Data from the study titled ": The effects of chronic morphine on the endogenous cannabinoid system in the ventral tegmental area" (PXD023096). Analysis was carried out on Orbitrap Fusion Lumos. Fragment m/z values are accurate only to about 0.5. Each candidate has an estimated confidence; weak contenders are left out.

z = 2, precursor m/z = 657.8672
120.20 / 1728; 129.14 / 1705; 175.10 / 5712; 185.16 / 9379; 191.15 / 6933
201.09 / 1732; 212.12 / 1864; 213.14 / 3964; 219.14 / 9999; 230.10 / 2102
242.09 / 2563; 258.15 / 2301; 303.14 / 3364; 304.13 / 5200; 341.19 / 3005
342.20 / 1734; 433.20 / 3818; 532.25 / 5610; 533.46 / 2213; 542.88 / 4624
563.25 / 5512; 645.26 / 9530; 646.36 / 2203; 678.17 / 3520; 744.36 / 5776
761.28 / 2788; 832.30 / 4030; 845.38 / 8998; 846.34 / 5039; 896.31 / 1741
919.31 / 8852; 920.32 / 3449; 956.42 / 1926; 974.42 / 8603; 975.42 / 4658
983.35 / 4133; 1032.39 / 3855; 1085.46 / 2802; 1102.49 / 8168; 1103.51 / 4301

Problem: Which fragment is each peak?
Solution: 175.10 y1; 303.14 y2; 563.25 y4; 678.17 y5; 1085.46 y8; 230.10 b2; 212.12 b2-H2O; 213.14 b2-NH3; 120.20 immonium F

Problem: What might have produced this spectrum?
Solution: {"KTFLFDM[Oxidation]LKR": "99%"}

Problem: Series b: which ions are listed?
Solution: b2.